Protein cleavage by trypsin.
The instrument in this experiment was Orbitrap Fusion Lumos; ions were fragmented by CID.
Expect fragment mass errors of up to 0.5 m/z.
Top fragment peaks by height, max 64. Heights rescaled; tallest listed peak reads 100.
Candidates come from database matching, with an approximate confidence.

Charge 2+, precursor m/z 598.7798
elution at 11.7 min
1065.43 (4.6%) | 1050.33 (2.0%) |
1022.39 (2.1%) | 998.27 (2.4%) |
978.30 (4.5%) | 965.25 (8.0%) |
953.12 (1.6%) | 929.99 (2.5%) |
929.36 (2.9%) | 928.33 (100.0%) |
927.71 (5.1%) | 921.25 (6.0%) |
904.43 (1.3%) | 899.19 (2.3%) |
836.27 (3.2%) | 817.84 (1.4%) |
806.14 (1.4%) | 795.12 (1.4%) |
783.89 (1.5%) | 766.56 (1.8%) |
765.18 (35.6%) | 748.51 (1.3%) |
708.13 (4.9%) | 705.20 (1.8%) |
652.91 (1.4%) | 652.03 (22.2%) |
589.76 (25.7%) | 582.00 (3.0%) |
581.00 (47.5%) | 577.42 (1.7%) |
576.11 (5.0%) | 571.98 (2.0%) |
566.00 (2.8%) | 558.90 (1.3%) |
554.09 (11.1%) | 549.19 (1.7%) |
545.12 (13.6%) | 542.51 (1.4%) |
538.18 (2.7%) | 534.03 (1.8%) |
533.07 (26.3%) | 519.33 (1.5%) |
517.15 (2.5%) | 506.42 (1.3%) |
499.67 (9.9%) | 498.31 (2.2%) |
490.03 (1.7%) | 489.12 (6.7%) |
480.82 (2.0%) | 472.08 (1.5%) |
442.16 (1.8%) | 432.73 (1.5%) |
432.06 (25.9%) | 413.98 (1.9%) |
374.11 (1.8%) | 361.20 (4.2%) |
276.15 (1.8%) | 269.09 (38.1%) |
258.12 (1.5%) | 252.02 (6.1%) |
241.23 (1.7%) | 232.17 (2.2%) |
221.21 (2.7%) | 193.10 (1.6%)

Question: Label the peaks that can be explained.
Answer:
* 232.17 = y2
* 361.20 = y3
* 489.12 = y4
* 652.03 = y5
* 765.18 = y6
* 928.33 = y7
* 1065.43 = y8
* 533.07 = y8++
* 269.09 = b2
* 432.06 = b3
* 545.12 = b4
* 708.13 = b5
* 836.27 = b6
* 965.25 = b7
* 1022.39 = b8
* 517.15 = a4
* 589.76 = prec-H2O++
* 490.03 = y4 iso1
* 652.91 = y5 iso1
* 929.36 = y7 iso1

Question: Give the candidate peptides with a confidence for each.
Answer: MHYLYQEGR (confidence 99%)

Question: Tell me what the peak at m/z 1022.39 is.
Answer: m/z 1022.39 is assigned as b8, that is, the first 8 residues (MHYLYQEG), charge 1+.

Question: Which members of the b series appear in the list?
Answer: b2, b3, b4, b5, b6, b7 and b8.

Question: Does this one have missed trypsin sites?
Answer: Missed sites: 0.

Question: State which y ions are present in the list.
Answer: y2, y3, y4, y5, y6, y7 and y8.